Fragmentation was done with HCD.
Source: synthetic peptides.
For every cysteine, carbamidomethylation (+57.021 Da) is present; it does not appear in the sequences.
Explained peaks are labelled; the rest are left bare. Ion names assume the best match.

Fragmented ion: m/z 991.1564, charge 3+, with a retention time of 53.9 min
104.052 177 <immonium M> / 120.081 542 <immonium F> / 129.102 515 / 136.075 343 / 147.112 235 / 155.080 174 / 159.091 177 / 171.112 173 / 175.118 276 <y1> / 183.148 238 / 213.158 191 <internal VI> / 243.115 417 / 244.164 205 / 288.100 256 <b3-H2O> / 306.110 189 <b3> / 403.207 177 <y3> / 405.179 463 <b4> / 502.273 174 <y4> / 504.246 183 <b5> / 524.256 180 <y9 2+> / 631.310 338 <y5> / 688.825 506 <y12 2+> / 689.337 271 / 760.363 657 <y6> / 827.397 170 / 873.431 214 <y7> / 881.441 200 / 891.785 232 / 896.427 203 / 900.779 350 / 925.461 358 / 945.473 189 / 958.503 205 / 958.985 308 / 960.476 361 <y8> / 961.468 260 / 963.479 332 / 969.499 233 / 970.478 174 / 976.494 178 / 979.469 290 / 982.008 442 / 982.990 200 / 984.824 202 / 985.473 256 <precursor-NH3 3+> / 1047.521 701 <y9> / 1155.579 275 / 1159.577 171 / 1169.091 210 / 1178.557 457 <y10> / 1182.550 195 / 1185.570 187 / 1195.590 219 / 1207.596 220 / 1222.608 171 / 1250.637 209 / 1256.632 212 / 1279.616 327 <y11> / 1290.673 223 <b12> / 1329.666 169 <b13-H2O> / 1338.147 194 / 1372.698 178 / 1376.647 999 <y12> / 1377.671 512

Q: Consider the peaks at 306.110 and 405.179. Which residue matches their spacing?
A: The separation is 99.069, consistent with valine (V) at residue mass 99.068.

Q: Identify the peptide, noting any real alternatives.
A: SSMVVIDVKMLSGFTPTMSSIEEVNNR
ID confidence: near certain
Competing matches: none found